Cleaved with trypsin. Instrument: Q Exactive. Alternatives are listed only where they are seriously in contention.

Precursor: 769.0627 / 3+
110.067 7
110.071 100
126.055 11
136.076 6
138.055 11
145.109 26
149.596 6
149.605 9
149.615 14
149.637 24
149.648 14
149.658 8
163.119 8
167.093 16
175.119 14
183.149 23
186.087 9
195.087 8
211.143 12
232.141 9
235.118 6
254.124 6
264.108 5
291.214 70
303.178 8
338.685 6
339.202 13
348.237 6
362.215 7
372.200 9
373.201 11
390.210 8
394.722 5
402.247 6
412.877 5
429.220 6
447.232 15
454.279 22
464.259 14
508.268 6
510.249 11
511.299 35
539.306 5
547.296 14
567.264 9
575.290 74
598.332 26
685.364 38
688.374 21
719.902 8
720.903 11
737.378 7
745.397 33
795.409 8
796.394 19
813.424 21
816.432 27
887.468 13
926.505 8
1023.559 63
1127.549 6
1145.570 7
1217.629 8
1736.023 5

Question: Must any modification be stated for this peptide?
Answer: Yes, the peptide carries an iTRAQ 4-plex tag on the N-terminus and an iTRAQ 4-plex tag on K21.

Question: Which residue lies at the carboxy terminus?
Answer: Lysine, symbol K.

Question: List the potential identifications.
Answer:
1. [iTRAQ4plex]-SASGQLGAANSGHPLQSSGYK[iTRAQ4plex] (0.99)

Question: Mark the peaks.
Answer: 110.07 imm(H); 136.08 imm(Y); 145.11 whole tag; 167.09 int(GH-CO); 183.15 int(PL-CO); 186.09 int(GQ); 195.09 int(GH); 211.14 int(PL); 232.14 b1; 235.12 int(HP); 291.21 y1; 303.18 b2; 339.20 int(PLQ); 362.22 a3; 372.20 b3-H2O; 390.21 b3; 429.22 b4-H2O; 447.23 b4; 454.28 y2; 511.30 y3; 547.30 a5; 575.29 b5; 598.33 y4; 685.36 y5; 688.37 b6; 745.40 b7; 795.41 y6-H2O; 796.39 y6-NH3; 813.42 y6; 816.43 b8; 887.47 b9; 926.51 y7; 1023.56 y8; 1127.55 b12-H2O; 1145.57 b12; 1217.63 y10

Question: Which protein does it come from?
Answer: Zinc finger protein 185 (Zfp185, G5E8W8), residues 114 to 134.

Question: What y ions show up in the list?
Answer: y1, y2, y3, y4, y5, y6, y7, y8 and y10.